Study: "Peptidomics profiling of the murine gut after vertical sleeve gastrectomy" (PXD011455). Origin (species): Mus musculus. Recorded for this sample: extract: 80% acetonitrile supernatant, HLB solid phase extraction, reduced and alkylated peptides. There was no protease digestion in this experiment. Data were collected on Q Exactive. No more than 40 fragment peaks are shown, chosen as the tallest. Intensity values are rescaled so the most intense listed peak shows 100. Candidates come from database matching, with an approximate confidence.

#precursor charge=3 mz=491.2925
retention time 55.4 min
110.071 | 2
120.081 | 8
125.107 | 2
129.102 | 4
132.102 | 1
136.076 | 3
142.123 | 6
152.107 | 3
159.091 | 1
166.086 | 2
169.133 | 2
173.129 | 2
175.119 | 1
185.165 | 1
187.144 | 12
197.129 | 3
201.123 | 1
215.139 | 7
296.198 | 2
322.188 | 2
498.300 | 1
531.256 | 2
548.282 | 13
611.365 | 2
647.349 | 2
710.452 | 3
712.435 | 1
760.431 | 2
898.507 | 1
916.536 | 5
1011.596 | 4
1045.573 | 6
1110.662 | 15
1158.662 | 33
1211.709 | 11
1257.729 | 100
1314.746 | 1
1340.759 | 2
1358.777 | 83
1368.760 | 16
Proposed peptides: {"LTVLERIVPERF": "99%"}
Mods: none | Elemental formula: C68H114N18O18 | Bonds covered: 10 of 11 | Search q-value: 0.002 | Protein: Estradiol 17-beta-dehydrogenase 11 (Hsd17b11, Q9EQ06) | Protein positions: 266-277 | Taxon: Mus musculus | Neutral mass: 1470.856 Da | Order taken from the database: P9-E10
Peak annotations: {"1257.729": "y_10", "1358.777": "y_11", "1158.662": "y_9", "548.282": "y_4", "187.144": "a_2", "120.081": "imm F", "215.139": "b_2", "1045.573": "y_8", "916.536": "y_7", "197.129": "b_2-H2O", "322.188": "y_2", "296.198": "b_3-H2O", "760.431": "y_6", "647.349": "y_5", "173.129": "internal-TV-CO", "531.256": "y_4-NH3", "1340.759": "y_11-H2O", "166.086": "y_1", "712.435": "b_6", "498.300": "internal-VLER", "201.123": "internal-TV"}